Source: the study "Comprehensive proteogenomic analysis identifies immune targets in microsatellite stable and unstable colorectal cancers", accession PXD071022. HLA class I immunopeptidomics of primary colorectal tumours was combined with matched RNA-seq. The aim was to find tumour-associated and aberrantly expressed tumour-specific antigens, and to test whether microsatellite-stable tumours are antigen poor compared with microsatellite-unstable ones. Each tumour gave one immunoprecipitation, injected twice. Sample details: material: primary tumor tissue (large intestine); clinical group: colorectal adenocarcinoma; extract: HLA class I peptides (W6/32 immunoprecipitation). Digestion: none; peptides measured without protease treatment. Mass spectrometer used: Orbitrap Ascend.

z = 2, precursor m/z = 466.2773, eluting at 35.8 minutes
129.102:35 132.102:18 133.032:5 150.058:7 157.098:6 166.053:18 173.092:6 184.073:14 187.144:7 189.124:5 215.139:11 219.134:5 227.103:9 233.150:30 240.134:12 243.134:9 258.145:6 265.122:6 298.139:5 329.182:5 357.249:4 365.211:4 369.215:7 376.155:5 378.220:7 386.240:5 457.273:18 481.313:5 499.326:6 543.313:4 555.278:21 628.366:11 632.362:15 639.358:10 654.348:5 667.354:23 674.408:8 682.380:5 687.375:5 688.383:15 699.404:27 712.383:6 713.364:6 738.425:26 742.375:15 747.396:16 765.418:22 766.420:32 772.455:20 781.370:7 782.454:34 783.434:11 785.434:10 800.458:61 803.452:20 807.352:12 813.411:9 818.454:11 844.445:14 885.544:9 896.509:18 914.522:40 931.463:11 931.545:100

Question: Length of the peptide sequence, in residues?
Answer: Peptide length = 8 residues.

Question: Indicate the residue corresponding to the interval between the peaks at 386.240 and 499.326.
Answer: With a residue mass of 113.084, leucine or isoleucine (L/I) matches the gap of 113.086.

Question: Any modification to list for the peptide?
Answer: The answer is no.

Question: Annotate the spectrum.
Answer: 132.102 (y1+ +I), 233.150 (y2+ +T), 674.408 (y6+), 803.452 (y7+ +E), 258.145 (b2+ +KE), 386.240 (b3+ +K), 499.326 (b4+ +L), 628.366 (b5+ +E), 699.404 (b6+ +A), 800.458 (b7+ +T), 215.139 (y2-H2O+), 785.434 (y7-H2O+), 240.134 (b2-H2O+), 369.215 (b3-NH3+), 481.313 (b4-H2O+), 682.380 (b6-NH3+), 772.455 (a7+), 457.273 (precursor-H2O++), 931.545 (precursor+)

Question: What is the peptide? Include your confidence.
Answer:
1. KEKLEATI - 99%

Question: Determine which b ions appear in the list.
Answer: b2, b3, b4, b5, b6 and b7.

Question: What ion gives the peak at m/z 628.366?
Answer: The ion at m/z 628.366 is b5+, corresponding to the first 5 residues (KEKLE), charge 1+.

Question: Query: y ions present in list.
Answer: y1, y2, y6 and y7.